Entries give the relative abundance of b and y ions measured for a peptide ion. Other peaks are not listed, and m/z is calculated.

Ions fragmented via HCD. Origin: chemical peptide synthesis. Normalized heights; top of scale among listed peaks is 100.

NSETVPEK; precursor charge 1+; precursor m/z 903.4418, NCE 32
(147.113,8) [y1]
(202.082,6) [b2]
(276.155,2) [y2]
(331.125,3) [b3]
(373.208,100) [y3]
(432.173,15) [b4]
(472.277,5) [y4]
(531.241,5) [b5]
(573.324,5) [y5]
(702.367,2) [y6]
(789.399,3) [y7]

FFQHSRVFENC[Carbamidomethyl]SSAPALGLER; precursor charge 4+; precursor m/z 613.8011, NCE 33
(175.119,24) [y1]
(294.179,3) [y5++]
(295.144,7) [b2]
(304.162,6) [y2]
(378.224,67) [y7++]
(402.201,2) [b6++]
(413.743,2) [y8++]
(417.246,8) [y3]
(423.203,5) [b3]
(431.544,6) [b10+++]
(451.735,3) [b7++]
(474.267,92) [y4]
(525.269,5) [b8++]
(560.262,5) [b4]
(587.351,66) [y5]
(589.791,19) [b9++]
(646.812,33) [b10++]
(658.388,53) [y6]
(702.333,2) [y13++]
(726.828,23) [b11++]
(755.441,100) [y7]
(770.344,11) [b12++]
(803.395,6) [b6]
(849.378,16) [b14++]
(902.463,6) [b7]
(903.452,4) [y16++]
(913.510,6) [y9]
(933.423,5) [b16++]
(1049.532,6) [b8]
(1178.574,7) [b9]
(1292.617,4) [b10]

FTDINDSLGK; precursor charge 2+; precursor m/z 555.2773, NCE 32
(147.113,4) [y1]
(204.134,19) [y2]
(249.123,29) [b2]
(317.218,12) [y3]
(364.150,20) [b3]
(404.250,22) [y4]
(481.743,1) [y9++]
(519.277,13) [y5]
(633.320,46) [y6]
(746.404,33) [y7]
(861.431,100) [y8]
(962.479,41) [y9]

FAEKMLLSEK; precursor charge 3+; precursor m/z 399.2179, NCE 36
(147.113,69) [y1]
(219.113,22) [b2]
(276.155,25) [y2]
(295.181,2) [y5++]
(348.155,6) [b3]
(363.187,100) [y3]
(424.749,6) [y7++]
(476.271,56) [y4]
(524.789,1) [y9++]
(589.356,35) [y5]
(607.291,14) [b5]
(720.396,50) [y6]
(848.491,14) [y7]

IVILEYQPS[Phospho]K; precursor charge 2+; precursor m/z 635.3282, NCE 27
(147.113,3) [y1]
(213.160,100) [b2]
(326.244,36) [b3]
(411.164,27) [y3]
(439.328,6) [b4]
(529.252,7) [y8++]
(539.223,2) [y4]
(568.370,5) [b5]
(702.286,19) [y5]
(731.434,2) [b6]
(831.328,32) [y6]
(859.492,2) [b7]
(944.412,51) [y7]
(1057.497,76) [y8]
(1156.565,7) [y9]

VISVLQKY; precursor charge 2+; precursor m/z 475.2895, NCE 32
(182.081,55) [y1]
(213.160,45) [b2]
(300.192,44) [b3]
(310.176,73) [y2]
(369.213,5) [y6++]
(399.260,6) [b4]
(438.235,26) [y3]
(551.319,33) [y4]
(650.387,13) [y5]
(737.419,100) [y6]
(850.503,13) [y7]

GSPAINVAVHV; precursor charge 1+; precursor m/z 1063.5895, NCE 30
(255.145,100) [y2]
(313.151,33) [b4]
(354.214,29) [y3]
(425.251,41) [y4]
(426.235,25) [b5]
(524.319,20) [y5]
(540.278,13) [b6]
(638.362,27) [y6]
(639.346,28) [b7]
(710.383,34) [b8]
(809.452,35) [b9]
(919.536,23) [y9]
(946.510,61) [b10]

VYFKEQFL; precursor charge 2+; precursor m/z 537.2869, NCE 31
(132.102,28) [y1]
(263.139,42) [b2]
(279.170,26) [y2]
(407.229,6) [y3]
(664.366,30) [y5]
(667.345,8) [b5]
(795.404,23) [b6]
(811.435,100) [y6]
(942.472,9) [b7]
(974.498,35) [y7]

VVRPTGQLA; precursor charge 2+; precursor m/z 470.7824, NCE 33
(199.144,7) [b2]
(203.139,13) [y2]
(355.245,12) [b3]
(369.716,8) [b7++]
(371.714,7) [y7++]
(426.259,2) [b8++]
(553.346,4) [b5]
(586.320,1) [y6]
(610.367,18) [b6]
(738.426,100) [b7]
(742.421,13) [y7]
(841.489,2) [y8]
(851.510,3) [b8]

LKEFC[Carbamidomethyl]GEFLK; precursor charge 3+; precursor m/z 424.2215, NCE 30
(147.113,78) [y1]
(204.136,6) [y3++]
(242.186,24) [b2]
(260.197,43) [y2]
(368.178,3) [b6++]
(371.229,19) [b3]
(407.265,44) [y3]
(518.297,24) [b4]
(536.308,20) [y4]
(579.287,76) [y9++]
(593.329,100) [y5]
(753.360,25) [y6]
(864.392,7) [b7]
(900.428,26) [y7]
(1011.460,17) [b8]
(1029.471,24) [y8]